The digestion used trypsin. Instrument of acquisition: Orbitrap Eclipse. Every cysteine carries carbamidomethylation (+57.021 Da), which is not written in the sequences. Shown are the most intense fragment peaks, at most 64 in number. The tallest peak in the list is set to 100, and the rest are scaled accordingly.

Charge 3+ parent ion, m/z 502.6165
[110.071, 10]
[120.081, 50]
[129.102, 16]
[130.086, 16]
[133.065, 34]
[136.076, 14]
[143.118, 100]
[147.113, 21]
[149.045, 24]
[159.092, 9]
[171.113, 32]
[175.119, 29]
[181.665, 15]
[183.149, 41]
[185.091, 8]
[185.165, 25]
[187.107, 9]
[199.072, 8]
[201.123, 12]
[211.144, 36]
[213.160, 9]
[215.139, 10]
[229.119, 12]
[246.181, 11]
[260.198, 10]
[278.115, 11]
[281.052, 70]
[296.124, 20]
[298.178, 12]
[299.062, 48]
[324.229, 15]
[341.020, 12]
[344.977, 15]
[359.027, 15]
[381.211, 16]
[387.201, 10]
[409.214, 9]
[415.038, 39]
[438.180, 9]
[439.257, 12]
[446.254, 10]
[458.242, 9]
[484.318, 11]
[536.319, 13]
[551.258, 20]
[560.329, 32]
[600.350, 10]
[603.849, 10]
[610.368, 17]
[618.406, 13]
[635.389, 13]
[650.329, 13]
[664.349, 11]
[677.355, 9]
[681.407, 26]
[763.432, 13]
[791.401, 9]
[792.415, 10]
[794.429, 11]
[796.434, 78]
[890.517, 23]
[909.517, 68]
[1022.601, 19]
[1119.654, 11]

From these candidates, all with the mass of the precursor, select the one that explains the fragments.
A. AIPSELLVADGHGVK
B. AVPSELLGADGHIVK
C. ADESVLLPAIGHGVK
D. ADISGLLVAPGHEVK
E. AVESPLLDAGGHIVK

Candidate E. Count of matched b and y ions: 2 for A, 6 for B, 4 for C, 5 for D and 11 for E.

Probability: 99%
Matched peaks:
110.07,imm. H
129.10,y1-H2O
130.09,y1-NH3
143.12,a2
147.11,y1
171.11,b2
246.18,y2
298.18,internal SPL
324.23,internal PLL
439.26,internal PLLD
446.25,y9-H2O²⁺
536.32,y5-NH3
560.33,y11²⁺
603.85,y12²⁺
610.37,y6
681.41,y7
796.43,y8
909.52,y9
1022.60,y10
1119.65,y11